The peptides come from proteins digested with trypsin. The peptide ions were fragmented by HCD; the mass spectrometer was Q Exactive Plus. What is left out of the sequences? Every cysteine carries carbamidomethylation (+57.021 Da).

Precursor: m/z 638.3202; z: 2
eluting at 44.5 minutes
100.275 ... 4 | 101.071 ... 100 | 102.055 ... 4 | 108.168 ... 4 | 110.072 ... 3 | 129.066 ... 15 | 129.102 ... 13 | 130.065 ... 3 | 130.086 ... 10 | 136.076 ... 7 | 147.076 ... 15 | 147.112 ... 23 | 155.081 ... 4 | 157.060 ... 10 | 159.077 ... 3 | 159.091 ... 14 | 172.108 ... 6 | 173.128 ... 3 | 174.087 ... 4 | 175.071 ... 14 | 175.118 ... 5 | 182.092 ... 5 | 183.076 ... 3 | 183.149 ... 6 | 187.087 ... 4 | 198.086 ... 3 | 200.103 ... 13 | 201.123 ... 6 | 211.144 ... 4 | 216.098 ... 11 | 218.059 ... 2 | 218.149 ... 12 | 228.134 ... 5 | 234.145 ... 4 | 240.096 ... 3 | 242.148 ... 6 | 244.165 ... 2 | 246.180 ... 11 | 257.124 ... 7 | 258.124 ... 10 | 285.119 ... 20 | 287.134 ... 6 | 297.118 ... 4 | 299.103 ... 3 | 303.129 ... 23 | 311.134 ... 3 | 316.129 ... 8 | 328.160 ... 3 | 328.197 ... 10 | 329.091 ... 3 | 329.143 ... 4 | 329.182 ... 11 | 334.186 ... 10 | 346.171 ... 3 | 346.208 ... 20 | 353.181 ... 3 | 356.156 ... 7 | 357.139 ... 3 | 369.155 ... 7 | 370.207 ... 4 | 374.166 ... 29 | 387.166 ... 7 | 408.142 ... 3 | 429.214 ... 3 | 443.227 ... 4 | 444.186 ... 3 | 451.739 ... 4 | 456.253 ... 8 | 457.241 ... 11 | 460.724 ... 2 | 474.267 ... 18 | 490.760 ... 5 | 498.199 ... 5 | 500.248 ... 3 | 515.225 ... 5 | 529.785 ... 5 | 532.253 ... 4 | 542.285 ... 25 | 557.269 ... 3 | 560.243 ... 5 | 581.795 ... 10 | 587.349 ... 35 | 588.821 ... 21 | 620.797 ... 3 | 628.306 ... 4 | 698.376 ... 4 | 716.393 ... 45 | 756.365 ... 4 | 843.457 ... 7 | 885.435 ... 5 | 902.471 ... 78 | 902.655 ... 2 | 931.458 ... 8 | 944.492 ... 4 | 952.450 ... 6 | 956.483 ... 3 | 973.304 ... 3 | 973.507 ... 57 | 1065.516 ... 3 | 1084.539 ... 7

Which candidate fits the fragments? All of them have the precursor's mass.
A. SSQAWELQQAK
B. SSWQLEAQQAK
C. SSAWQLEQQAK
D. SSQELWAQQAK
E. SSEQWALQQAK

SSQAWELQQAK, candidate A. Per candidate, the matched b and y ions number 13 for A, 5 for B, 7 for C, 7 for D and 6 for E.

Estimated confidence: 99%
Assigned peaks: 101.07 [immonium Q], 902.47 [y_7], 973.51 [y_8], 716.39 [y_6], 587.35 [y_5], 374.17 [b_4], 542.29 [y_9-H2O²⁺], 303.13 [b_3], 147.11 [y_1], 346.21 [y_3], 285.12 [b_3-H2O], 474.27 [y_4], 147.08 [a_2], 159.09 [immonium W], 175.07 [b_2], 129.10 [y_1-H2O], 200.10 [int QA], 218.15 [y_2], 216.10 [int SQ], 329.18 [y_3-NH3], 457.24 [y_4-NH3], 157.06 [b_2-H2O], 130.09 [y_1-NH3], 258.12 [int AW], 328.20 [y_3-H2O], 316.13 [int WE], 456.25 [y_4-H2O], 356.16 [b_4-H2O], 369.16 [int AWE-H2O], 1084.54 [y_9-NH3], 257.12 [int QQ], 387.17 [int AWE], 172.11 [int QA-CO], 201.12 [y_2-NH3], 242.15 [int LQ], 287.13 [int SQA], 515.23 [int QAWE], 560.24 [b_5], 370.21 [int LQQ], 698.38 [y_6-H2O], 102.06 [immonium E], 532.25 [a_5], 443.23 [y_7-NH3²⁺], 451.74 [y_7²⁺], 429.21 [int WEL], 557.27 [int WELQ], 956.48 [y_8-NH3], 500.25 [int AWEL], 357.14 [b_4-NH3], 198.09 [int SQ-H2O], 346.17 [a_4], 328.16 [int QQA]